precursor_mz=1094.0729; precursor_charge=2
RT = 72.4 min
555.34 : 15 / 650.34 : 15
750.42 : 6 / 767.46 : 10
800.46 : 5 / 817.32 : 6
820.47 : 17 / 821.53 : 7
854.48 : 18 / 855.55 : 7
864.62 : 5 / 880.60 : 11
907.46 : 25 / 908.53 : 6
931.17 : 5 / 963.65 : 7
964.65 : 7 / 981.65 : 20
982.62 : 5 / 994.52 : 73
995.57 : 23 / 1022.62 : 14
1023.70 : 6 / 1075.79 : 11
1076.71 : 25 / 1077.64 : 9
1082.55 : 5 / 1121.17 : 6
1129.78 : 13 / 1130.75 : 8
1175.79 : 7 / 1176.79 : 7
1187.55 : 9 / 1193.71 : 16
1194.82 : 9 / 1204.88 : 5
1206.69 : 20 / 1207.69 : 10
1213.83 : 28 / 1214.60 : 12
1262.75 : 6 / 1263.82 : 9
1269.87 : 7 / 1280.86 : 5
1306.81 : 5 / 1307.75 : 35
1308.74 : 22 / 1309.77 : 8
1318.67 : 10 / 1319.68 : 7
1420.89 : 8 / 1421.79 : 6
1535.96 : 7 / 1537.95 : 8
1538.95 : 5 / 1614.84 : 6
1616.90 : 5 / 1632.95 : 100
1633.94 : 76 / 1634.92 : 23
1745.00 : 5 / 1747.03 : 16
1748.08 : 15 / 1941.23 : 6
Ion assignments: 555.34: b5 | 650.34: y6 | 750.42: b7-NH3 | 767.46: b7 | 820.47: y8 | 821.53: y8 M+1 | 880.60: b8 | 907.46: y9 | 908.53: y9 M+1 | 963.65: b9-H2O | 964.65: b9-NH3 | 981.65: b9 | 982.62: b9 M+1 | 994.52: y10 | 995.57: y10 M+1 | 1076.71: b10-H2O | 1175.79: b11-H2O | 1176.79: b11-NH3 | 1193.71: b11 | 1194.82: b11 M+1 | 1206.69: y12 | 1207.69: y12 M+1 | 1262.75: b12-H2O | 1263.82: b12-NH3 | 1280.86: b12 | 1307.75: y13 | 1308.74: y13 M+1 | 1420.89: y14 | 1421.79: y14 M+1 | 1535.96: y15 | 1537.95: b15 | 1538.95: b15 M+1 | 1614.84: y16-H2O | 1632.95: y16 | 1633.94: y16 M+1 | 1747.03: y17 | 1748.08: y17 M+1
Candidate: IVDLNPDLTIVSSGLSEADTK (0.99)
PTMs: none; Molecular formula: C94H159N23O36; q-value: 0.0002; From protein: ABC-type transport system, iron-family extracellular solute-binding protein (CD630_29990, Q184J0); Species: Clostridioides difficile; Neutral mass: 2186.131 Da

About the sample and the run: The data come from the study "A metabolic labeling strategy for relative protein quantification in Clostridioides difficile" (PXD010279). This sample is of Clostridioides difficile 630 origin. Recorded for this sample: strain: 630Δerm; material: cells; extract: cytosolic protein fraction; medium: brain heart infusion (BHI) complex medium; time: late exponential phase; internal standard: 15N-labelled cells grown on 15N-CDCM. Enzyme used for proteolysis: trypsin. Spectra from LTQ Orbitrap Velos, fragmentation method CID. Low-resolution MS/MS; allow 0.5 m/z on fragment masses.